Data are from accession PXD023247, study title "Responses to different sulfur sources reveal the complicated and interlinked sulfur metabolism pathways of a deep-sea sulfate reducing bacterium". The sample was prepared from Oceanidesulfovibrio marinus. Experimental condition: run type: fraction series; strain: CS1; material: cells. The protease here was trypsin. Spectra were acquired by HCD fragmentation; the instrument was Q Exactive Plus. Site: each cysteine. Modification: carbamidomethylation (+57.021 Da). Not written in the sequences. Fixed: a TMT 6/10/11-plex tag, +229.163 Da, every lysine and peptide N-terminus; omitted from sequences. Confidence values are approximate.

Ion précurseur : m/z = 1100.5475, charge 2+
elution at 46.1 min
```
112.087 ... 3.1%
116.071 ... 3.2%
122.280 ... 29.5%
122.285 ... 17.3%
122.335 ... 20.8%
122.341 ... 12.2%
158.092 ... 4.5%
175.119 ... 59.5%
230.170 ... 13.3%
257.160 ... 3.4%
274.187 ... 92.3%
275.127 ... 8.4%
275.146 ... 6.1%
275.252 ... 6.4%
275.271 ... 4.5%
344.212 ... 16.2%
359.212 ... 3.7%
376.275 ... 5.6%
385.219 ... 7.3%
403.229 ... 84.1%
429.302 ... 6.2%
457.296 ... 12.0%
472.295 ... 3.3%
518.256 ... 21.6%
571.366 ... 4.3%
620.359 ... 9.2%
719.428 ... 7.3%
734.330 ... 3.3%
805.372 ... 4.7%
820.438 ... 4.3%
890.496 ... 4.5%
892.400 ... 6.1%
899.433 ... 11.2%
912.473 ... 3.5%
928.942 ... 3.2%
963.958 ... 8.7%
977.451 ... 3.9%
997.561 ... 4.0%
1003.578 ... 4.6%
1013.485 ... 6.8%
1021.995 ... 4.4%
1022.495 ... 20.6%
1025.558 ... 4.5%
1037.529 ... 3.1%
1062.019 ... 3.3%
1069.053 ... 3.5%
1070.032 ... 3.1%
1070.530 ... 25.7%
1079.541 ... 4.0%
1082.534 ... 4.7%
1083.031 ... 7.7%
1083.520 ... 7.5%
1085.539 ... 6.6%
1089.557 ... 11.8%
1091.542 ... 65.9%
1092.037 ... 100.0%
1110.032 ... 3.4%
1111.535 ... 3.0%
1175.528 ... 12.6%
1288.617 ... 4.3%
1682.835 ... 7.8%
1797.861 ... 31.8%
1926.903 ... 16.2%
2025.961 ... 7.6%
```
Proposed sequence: no reliable match
Measured neutral mass: 2199.080 Da